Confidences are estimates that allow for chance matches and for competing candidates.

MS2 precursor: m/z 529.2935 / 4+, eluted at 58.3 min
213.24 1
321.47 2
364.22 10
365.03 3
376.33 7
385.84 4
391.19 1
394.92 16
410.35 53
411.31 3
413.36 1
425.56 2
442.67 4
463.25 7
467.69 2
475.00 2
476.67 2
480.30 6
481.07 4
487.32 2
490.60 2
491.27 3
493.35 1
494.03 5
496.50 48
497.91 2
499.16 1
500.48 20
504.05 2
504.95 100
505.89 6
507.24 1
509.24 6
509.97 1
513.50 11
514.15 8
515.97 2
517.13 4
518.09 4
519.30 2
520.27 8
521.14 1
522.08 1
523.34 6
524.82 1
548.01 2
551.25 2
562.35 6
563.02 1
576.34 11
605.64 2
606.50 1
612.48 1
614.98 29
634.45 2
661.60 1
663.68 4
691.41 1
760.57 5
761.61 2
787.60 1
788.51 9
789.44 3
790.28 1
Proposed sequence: (+229.16)-GPTRPPRPGT(+79.97)PDLSK(+229.16)
ID confidence: 85%
Not ruled out: (+229.16)-GPT(+79.97)RPPRPGTPDLSK(+229.16) (confidence 15%)
Positional isomers that this scan does not fully resolve.
Modified residues: a TMT 6/10/11-plex tag on the N-terminus, phosphorylation on T10 and a TMT 6/10/11-plex tag on K15 | Elemental formula: C84[13C]8H155N24[15N]2O28P | Theoretical neutral mass: 2113.1451 Da | Share of listed intensity explained: 64% | Bond coverage: 6 of 14 | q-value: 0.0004 | Order not fixed by the main ion series: G1-R7, G9-T10, P11-D12
Annotated peaks (best match): 376.33 [y1], 463.25 [y2], 576.34 [y3], 788.51 [y5], 394.92 [y5++], 514.15 [y7++], 562.35 [y8++], 496.50 [b7++], 614.98 [b10-H3PO4++], 410.35 [b10-H3PO4+++], 504.95 [p-H3PO4++++], 789.44 [y5 isotope]

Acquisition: Origin (species): Mus musculus. The enzyme used for digestion was trypsin. Acquired on Orbitrap Fusion with CID. Expect fragment mass errors of up to 0.5 m/z.